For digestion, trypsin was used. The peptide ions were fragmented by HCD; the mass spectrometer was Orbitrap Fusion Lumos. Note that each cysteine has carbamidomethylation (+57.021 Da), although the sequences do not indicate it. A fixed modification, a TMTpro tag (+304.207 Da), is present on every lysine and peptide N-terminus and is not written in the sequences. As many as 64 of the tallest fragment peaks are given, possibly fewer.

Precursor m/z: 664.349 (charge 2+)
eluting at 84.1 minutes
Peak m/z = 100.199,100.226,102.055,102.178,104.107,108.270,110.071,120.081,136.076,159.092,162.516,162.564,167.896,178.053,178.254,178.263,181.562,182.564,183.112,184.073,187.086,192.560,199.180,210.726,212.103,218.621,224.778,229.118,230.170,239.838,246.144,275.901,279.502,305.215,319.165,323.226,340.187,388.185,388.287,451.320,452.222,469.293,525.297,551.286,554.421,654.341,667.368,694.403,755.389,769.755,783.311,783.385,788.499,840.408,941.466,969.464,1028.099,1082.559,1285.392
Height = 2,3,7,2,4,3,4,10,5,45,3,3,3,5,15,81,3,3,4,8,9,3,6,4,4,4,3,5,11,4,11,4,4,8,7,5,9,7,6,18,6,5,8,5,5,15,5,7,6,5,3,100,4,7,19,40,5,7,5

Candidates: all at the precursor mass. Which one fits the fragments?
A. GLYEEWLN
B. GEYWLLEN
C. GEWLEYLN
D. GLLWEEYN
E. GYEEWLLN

It is E, GYEEWLLN. Matched b and y ion counts: 2 for A, 2 for B, 2 for C, 0 for D and 5 for E.

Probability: 0.95
Fragment ions:
783.385 → b4
159.092 → imm. W
969.464 → b5
941.466 → a5
654.341 → b3
246.144 → y2
525.297 → b2
305.215 → cleaved tag
102.055 → imm. E
755.389 → a4
229.118 → y2-17
136.076 → imm. Y